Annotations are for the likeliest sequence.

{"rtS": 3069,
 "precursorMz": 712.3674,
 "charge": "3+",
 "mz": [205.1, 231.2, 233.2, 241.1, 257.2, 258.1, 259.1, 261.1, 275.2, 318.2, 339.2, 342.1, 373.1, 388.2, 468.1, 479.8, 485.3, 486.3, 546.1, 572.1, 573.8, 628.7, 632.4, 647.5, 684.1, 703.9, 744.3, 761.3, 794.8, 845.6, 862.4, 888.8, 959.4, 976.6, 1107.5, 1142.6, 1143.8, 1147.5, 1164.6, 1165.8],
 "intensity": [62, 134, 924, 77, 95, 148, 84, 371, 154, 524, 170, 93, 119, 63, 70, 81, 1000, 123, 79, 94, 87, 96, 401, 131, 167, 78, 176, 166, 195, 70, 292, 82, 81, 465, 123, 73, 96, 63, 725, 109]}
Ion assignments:
* 261.1 = y2 +NK
* 744.3 = y6
* 1142.6 = y10
* 628.7 = y11 2+ +L
* 794.8 = y14 2+ +GFQ
* 888.8 = y16 2+ +ST
* 241.1 = b2-H2O
* 342.1 = b3-H2O
* 862.4 = b8-H2O
* 1147.5 = b11-H2O
* 231.2 = a2
* 572.1 = y10 2+ or y4
Peptide: EETSTGFQLGDLIGDK[Butyryl]LNK (45%)

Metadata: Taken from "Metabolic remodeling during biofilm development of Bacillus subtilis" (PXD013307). The origin of the sample is Bacillus subtilis subsp. subtilis NCIB 3610 = ATCC 6051 = DSM 10. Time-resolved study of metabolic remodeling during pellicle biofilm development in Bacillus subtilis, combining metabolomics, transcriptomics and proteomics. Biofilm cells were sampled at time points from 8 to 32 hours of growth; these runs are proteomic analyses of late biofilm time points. Protein cleavage by trypsin. Fragmented using HCD. The fragment scans are low resolution (about ±0.5 m/z).